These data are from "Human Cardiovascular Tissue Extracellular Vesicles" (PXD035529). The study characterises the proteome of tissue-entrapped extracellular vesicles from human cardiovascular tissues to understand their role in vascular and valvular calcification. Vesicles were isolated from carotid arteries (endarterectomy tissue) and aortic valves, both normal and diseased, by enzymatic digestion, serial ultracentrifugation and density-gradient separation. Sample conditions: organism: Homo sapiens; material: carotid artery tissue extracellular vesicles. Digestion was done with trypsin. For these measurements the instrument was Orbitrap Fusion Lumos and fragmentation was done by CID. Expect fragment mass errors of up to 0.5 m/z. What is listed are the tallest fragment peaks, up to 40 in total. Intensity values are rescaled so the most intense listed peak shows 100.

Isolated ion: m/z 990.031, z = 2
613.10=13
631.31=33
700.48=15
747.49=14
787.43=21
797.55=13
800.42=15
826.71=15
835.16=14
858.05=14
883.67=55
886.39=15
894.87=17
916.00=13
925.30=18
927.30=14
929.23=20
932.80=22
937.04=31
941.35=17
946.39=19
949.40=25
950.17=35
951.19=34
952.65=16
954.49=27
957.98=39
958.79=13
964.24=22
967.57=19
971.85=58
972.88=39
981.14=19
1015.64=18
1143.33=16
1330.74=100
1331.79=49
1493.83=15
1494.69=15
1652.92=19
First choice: TILGTM[Dioxidation]PAFEVSLQALQK
Assignment confidence: 40%
Could also be: other (confidence 60%)
Measured neutral mass: 1978.047 Da
Marked peaks:
1330.74 y12
1331.79 y12+i
631.31 b6-H2O
964.24 b9
787.43 y7
946.39 b9-H2O
981.14 precursor-H2O(2+)
1015.64 y9
886.39 y8
826.71 y15(2+)
1494.69 y13+i
700.48 y6
1493.83 y13
747.49 y13(2+)